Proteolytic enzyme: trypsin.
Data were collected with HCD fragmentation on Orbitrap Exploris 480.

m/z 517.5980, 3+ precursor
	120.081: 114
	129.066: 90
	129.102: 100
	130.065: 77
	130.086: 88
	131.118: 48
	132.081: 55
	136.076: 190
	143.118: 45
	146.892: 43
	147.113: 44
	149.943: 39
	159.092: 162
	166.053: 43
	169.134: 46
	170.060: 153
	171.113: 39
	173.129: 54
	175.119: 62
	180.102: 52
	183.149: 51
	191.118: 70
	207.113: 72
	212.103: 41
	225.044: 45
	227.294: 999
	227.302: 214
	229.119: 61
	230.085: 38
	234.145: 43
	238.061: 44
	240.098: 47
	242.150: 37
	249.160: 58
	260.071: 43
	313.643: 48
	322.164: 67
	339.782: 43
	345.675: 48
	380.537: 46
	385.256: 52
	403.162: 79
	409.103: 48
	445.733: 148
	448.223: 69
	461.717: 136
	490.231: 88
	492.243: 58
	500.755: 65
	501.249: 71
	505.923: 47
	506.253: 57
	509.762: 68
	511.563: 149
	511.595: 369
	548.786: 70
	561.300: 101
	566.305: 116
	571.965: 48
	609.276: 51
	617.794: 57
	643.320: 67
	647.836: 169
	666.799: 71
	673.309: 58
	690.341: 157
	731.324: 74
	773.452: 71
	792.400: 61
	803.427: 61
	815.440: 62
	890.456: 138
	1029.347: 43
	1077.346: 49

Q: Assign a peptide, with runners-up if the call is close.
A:
* QQYLQSIEEREK (confidence 99%)

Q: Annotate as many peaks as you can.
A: precursor-H2O+++ 511.595; imm(Y) 136.076; y10++ 647.836; y5 690.341; y7++ 445.733; y7 890.456; y9++ 566.305; y4 561.300; y1-H2O 129.102; y1-NH3 130.086; b3-NH3 403.162; y8-NH3++ 501.249; y8++ 509.762; b5-H2O 643.320; y8-H2O++ 500.755; y6 803.427; internal YLQS 492.243; y5-NH3 673.309; y5++ 345.675; b2-NH3 240.098; y1 147.113

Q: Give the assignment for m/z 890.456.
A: Assignment for m/z 890.456: y7, i.e. the last 7 residues (SIEEREK), charge 1+.

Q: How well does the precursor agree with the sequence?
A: The deviation from the calculated m/z of 517.5985 is -0.9 ppm.

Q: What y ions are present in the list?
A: y1, y4, y5, y6, y7, y8, y9 and y10.

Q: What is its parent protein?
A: Succinate dehydrogenase [ubiquinone] iron-sulfur subunit, mitochondrial (SDHB, P21912), residues 168 to 179.